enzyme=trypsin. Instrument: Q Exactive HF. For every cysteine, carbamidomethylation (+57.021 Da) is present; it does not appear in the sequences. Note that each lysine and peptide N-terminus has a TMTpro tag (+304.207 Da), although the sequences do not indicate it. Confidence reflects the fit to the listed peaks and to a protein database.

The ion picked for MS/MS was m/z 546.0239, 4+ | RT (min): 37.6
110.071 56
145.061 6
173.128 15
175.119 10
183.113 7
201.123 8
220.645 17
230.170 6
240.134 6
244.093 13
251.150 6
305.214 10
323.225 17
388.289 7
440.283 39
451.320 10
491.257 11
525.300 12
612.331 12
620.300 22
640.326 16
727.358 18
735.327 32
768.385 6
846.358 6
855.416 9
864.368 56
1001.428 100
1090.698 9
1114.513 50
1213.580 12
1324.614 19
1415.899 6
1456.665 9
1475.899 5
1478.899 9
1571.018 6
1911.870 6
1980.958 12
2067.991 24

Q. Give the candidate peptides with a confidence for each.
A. LSGYDQVLHEDETTNR
Confidence: 0.99

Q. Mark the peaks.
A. 175.12 -> y1, 491.26 -> y4, 620.30 -> y5, 735.33 -> y6, 864.37 -> y7, 1001.43 -> y8, 1114.51 -> y9, 1213.58 -> y10, 1456.67 -> y12, 846.36 -> y7-H2O, 1324.61 -> y11-NH3, 145.06 -> internal-SG, 244.09 -> internal-DQ, 251.15 -> internal-LH, 110.07 -> imm(H), 305.21 -> tag ion

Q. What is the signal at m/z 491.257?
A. m/z 491.257 is assigned as y4, that is, the last 4 residues (TTNR), charge 1+.

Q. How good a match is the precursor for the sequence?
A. From the calculated m/z, 546.0240, an error of -0.2 ppm follows.